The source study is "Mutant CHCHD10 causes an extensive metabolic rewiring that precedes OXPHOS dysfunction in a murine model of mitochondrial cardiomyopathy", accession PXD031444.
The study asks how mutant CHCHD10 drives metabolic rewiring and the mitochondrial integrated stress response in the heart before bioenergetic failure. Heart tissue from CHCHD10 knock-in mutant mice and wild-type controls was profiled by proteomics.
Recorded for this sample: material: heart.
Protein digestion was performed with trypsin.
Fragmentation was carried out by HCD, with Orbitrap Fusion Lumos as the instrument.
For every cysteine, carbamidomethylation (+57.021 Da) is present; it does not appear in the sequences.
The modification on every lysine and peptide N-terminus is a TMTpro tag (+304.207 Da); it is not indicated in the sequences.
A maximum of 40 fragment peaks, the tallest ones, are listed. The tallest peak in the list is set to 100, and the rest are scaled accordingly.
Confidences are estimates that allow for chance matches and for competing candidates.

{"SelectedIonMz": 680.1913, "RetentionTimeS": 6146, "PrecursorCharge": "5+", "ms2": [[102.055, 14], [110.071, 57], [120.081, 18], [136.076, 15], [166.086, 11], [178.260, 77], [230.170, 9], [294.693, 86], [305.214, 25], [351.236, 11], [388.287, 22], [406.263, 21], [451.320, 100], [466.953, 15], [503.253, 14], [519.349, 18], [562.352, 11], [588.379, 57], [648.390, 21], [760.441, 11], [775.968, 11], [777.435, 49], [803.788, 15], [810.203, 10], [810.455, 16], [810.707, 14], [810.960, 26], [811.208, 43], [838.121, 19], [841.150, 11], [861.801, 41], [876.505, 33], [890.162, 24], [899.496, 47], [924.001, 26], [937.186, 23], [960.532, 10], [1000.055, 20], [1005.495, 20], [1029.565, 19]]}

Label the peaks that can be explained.
102.055 = immonium E | 110.071 = immonium H | 120.081 = immonium F | 294.693 = y2++ | 305.214 = whole tag | 351.236 = y3++ | 406.263 = b1 | 451.320 = y1 | 466.953 = y9+++ | 519.349 = b2 | 562.352 = int EK | 588.379 = y2 | 648.390 = b3 | 760.441 = y14+++ | 775.968 = b8++ | 777.435 = b4 | 838.121 = b16+++ | 841.150 = y16+++ | 861.801 = b17+++ | 876.505 = b5 | 899.496 = b18+++ | 924.001 = y13++ | 937.186 = b19+++ | 1000.055 = b12++

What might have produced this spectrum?
TIEEVIEKGFEDDRIEALLHK
Match confidence: confident

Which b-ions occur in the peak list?
b1, b2, b3, b4, b5, b8, b12, b16, b17, b18 and b19.

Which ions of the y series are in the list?
y1, y2, y3, y9, y13, y14 and y16.